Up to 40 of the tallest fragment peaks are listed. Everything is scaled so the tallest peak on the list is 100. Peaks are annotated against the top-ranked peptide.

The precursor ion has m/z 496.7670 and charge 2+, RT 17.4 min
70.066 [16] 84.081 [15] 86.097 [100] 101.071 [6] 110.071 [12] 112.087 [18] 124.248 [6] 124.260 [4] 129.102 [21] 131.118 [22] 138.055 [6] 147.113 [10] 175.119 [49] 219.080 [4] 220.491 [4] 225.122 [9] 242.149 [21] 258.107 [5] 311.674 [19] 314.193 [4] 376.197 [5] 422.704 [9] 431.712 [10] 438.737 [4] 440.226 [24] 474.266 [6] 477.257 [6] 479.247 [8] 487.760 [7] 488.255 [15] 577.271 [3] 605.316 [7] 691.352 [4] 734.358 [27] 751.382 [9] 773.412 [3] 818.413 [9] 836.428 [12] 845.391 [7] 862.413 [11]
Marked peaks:
175.119 y1 +R
311.674 y4++ +QYR
751.382 y5 +E
376.197 y5++
440.226 y6++ +Q
242.149 b2 +IQ
818.413 b6
314.193 y2-NH3
477.257 y3-NH3
605.316 y4-NH3
734.358 y5-NH3
862.413 y6-NH3
431.712 y6-NH3++
225.122 b2-NH3
487.760 p-H2O++
488.255 p-NH3++
258.107 internal QE
577.271 internal EQYR
86.097 imm L/I
101.071 imm Q
112.087 imm R-NH3
Interpretation: IQEQYRR (prob. 95%)
Theoretical neutral mass: 991.5199 Da | Precursor error: -0.5 ppm | Bond coverage: 4 of 6 | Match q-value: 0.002 | Protein: Ferrochelatase, mitochondrial (FECH, P22830) | Position in protein: 119-125 | Protein's organism: Homo sapiens

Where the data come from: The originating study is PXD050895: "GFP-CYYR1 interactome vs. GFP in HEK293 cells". Origin (species): Homo sapiens. Sample conditions: strain: HEK293; material: cell lysate; extract: GFP-Trap affinity pull-down. enzyme=trypsin. Fragmentation by HCD; spectra measured on Q Exactive HF-X.